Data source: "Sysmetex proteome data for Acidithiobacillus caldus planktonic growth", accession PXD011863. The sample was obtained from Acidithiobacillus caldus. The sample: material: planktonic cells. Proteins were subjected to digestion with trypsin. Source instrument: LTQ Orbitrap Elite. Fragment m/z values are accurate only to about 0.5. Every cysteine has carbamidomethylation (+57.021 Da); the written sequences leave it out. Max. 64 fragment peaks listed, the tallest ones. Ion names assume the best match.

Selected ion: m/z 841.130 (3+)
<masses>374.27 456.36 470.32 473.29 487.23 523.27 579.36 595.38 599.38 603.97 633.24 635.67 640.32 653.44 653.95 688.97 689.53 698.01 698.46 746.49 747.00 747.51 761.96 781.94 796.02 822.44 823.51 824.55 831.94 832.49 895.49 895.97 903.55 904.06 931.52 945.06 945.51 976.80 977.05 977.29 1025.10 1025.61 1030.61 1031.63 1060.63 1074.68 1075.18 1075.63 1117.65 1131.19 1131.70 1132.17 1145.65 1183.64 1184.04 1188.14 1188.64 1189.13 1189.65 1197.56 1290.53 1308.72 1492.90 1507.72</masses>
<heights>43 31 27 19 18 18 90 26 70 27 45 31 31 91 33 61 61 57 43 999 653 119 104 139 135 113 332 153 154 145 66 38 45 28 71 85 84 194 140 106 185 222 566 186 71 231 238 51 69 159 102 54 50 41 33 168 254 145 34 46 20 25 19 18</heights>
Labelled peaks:
m/z 374.27: y3 +LNK
m/z 473.29: y4 +V
m/z 1030.61: y11
m/z 1145.65: y12 +N(+0.98)
m/z 470.32: b4
m/z 599.38: b5 +E
m/z 653.44: b11(2+)
m/z 688.97: b12(2+) +A
m/z 746.49: b13(2+) +N(+0.98)
m/z 781.94: b14(2+) +A
m/z 903.55: b17(2+) +GGE
m/z 1025.10: b20(2+) +GSV
m/z 1074.68: b21(2+) +V
m/z 1131.19: b22(2+) +L
m/z 1188.14: b23(2+) +N
m/z 456.36: y4-NH3
m/z 698.46: y7-H2O
m/z 1031.63: y11 iso1
What it could be:
1) RAIEEPLRQIVAN(+0.98)AGGEGSVVLNK - 98%
Intensity explained: 40%
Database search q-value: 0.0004
Source protein: Chaperonin GroEL (groEL, A0A1E7YW66)
Position in protein: 445-468
Species: Acidithiobacillus caldus
Neutral mass: 2520.368 Da
Stretches of unproven order: R1-E4, P6-V11, G15-E17, G18-V20